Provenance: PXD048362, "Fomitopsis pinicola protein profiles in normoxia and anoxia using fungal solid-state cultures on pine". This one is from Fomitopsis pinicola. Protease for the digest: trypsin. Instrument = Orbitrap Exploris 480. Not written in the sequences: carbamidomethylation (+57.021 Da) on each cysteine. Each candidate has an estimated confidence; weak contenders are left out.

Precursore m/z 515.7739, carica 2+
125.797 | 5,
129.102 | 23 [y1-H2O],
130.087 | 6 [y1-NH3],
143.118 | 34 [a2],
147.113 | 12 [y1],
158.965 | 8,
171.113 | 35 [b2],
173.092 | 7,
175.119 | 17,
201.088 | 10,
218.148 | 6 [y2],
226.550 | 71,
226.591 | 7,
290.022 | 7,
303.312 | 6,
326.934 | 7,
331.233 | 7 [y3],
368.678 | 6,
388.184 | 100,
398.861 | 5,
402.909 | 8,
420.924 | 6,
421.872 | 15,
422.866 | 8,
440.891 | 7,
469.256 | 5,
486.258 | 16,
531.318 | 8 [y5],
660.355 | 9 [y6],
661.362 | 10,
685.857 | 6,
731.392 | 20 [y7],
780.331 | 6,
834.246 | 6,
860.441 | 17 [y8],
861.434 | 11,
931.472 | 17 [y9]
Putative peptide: VAEAEAELAK - 99%
Mods: none; Cleavages seen: 8 of 9; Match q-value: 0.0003; Protein: N1221-domain-containing protein (FOMPIDRAFT_1022279, S8G012); Neutral mass: 1029.533 Da; Residues the ladder does not order: A6-E7